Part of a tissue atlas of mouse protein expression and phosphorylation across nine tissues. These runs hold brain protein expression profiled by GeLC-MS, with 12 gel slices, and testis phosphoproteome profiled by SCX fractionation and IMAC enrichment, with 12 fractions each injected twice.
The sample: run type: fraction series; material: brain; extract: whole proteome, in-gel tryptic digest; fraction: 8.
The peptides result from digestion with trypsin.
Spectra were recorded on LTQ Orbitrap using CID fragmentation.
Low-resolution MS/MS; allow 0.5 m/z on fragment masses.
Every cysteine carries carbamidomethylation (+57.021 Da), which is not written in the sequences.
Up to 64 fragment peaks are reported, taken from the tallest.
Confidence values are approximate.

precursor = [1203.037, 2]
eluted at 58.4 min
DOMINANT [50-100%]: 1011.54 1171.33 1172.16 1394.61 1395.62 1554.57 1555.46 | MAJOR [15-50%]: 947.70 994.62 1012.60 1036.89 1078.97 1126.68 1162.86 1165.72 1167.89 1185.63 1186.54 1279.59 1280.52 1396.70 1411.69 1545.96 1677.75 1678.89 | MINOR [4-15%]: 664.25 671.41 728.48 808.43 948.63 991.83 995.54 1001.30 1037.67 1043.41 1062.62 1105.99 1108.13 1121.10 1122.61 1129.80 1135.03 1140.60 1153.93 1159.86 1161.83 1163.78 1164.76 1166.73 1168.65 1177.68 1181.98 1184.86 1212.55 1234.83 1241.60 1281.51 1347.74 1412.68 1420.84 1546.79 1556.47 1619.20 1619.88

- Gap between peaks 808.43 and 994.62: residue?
  The spacing comes out at 186.19. That corresponds to tryptophan (W), residue mass 186.08.

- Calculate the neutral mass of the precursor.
  The expression (m/z − 1.00728) × 2 evaluates to 2404.059 Da.

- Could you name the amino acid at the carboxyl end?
  K = lysine.

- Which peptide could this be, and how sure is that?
  #1 FWAHEHWGLDDPADVM[Oxidation]TFSK (prob. 0.99)

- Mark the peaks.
  728.48 [y6], 1011.54 [y9], 1126.68 [y10], 1241.60 [y11], 1411.69 [y13], 1129.80 [y19(2+)], 671.41 [b5], 808.43 [b6], 994.62 [b7], 1279.59 [b10], 1394.61 [b11], 1677.75 [b14], 995.54 [b7 iso1], 1012.60 [y9 iso1], 1280.52 [b10 iso1], 1395.62 [b11 iso1], 1412.68 [y13 iso1], 1678.89 [b14 iso1]

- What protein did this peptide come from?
  4-aminobutyrate aminotransferase, mitochondrial (Abat, P61922), residues 338 to 357.